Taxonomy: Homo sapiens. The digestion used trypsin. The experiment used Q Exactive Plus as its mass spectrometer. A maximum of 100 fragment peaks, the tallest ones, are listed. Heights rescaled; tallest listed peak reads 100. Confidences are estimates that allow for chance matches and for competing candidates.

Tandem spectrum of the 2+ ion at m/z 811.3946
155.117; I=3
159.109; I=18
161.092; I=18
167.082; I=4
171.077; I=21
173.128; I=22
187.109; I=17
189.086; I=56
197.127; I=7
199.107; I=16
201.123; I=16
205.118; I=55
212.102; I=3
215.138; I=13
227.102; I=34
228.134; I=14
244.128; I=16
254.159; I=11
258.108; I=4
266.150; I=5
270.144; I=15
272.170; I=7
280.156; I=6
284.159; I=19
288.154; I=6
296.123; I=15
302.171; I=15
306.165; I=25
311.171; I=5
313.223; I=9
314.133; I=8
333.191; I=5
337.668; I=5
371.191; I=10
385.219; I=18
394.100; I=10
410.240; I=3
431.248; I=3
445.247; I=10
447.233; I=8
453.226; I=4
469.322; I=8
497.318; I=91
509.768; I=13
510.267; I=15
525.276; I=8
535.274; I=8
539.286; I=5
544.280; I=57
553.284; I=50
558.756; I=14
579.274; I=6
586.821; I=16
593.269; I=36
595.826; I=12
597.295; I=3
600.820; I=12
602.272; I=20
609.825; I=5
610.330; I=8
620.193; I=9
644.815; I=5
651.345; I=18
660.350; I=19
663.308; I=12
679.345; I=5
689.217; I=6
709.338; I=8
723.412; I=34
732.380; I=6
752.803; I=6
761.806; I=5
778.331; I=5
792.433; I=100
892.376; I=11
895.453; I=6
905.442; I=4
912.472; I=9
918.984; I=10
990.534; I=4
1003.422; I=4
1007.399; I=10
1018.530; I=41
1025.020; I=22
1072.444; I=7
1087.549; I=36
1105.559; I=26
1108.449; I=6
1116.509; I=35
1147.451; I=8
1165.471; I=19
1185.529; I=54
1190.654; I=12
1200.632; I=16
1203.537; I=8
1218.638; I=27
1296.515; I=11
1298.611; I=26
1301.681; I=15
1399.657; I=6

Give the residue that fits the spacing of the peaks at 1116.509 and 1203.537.
The peaks are 87.028 apart, matching serine (S) with residue mass 87.032.

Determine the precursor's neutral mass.
1620.775 Da = 2 × (m/z − 1.00728).

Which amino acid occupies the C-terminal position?
Valine, written V.

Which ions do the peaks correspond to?
y(2) 205.118, y(3) 306.165, y(7) 732.380, b(3) 228.134, b(5) 497.318, b(7) 723.412, b(10) 1116.509, b(10)++ 558.756, b(11) 1203.537, b(11)++ 602.272, b(13)++ 709.338, y(2)-H2O 187.109, y(3)-H2O 288.154, b(8)-H3PO4 792.433, b(9)-H3PO4++ 445.247, b(10)-H3PO4 1018.530, b(10)-H3PO4++ 509.768, b(11)-H3PO4 1105.559, b(11)-H2O 1185.529, b(11)-H3PO4++ 553.284, b(11)-H2O++ 593.269, b(12)-H3PO4 1218.638, b(12)-H2O 1298.611, b(12)-H3PO4++ 609.825, b(13)-H2O 1399.657, b(13)-H3PO4++ 660.350, a(5) 469.322, internal TS-CO 161.092, internal TS-H2O 171.077, internal SL-CO 173.128, internal TS 189.086, internal LT-H2O 197.127, internal PE-CO 199.107, internal SL 201.123, internal LT 215.138, internal PE 227.102, internal RP 254.159, internal SLT-H2O 284.159, internal PES-H2O 296.123, internal SLT 302.171, internal PES 314.133, internal PES(ph) 394.100, internal PES(ph)PE 620.193, b(10)-H3PO4++ isotope 510.267

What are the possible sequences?
1. LGGLRPES(ph)PESLTSV	99%

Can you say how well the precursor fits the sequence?
The calculated m/z equals 811.3953; accordingly, the error equals -0.8 ppm.

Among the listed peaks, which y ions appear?
y2, y3 and y7.

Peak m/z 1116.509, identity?
That peak, m/z 1116.509, is b(10): the first 10 residues (LGGLRPESPE), charge 1+.

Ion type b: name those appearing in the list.
b3, b5, b7, b10, b11 and b13.